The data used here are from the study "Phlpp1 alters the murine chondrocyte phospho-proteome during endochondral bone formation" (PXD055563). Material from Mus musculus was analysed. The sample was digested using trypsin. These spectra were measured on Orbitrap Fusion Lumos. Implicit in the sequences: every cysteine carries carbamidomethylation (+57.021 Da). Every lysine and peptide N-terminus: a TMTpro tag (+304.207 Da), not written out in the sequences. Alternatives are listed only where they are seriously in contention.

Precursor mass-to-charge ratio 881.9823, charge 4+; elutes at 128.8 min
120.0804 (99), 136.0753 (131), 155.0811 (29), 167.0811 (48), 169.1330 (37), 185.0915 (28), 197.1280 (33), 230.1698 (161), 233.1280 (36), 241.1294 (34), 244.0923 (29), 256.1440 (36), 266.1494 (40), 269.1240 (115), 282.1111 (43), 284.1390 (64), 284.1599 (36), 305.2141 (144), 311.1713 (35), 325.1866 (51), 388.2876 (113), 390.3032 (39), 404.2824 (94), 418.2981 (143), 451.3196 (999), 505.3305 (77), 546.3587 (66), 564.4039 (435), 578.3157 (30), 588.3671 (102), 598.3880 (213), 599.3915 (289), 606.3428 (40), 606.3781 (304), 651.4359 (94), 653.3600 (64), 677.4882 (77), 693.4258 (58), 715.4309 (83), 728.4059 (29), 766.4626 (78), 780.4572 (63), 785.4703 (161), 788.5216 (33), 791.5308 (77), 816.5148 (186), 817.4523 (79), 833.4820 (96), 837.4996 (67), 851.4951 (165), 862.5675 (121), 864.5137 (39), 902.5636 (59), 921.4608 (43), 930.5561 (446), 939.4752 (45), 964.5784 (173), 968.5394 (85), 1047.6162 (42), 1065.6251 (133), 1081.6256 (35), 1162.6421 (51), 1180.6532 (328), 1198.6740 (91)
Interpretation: ISTPLNPGNPVNNQM[Oxidation]FIQDYVANLLK
Confidence in the match: 90%
PTMs: oxidation on M15 | Molecular formula: C146[13C]14H256N36[15N]4O46S | Intensity explained: 54% | Cleavages seen: 11 of 25 | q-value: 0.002 | Protein: Exportin-1 (Xpo1, Q6P5F9) | Species: Mus musculus | Measured neutral mass: 3523.900 Da
Ions assigned: 120.0804: immonium F; 136.0753: immonium Y; 155.0811: internal PG; 169.1330: internal PV-CO; 197.1280: internal PV; 244.0923: internal QD; 269.1240: internal NPG; 305.2141: intact tag; 311.1713: internal NPV; 325.1866: internal PLN; 390.3032: a1+; 418.2981: b1+; 451.3196: y1+; 505.3305: b2+; 564.4039: y2+; 588.3671: b3-H2O+; 606.3781: b3+; 677.4882: y3+; 788.5216: a5+; 791.5308: y4+; 816.5148: b5+; 862.5675: y5+; 902.5636: a6+; 930.5561: b6+; 1198.6740: b9+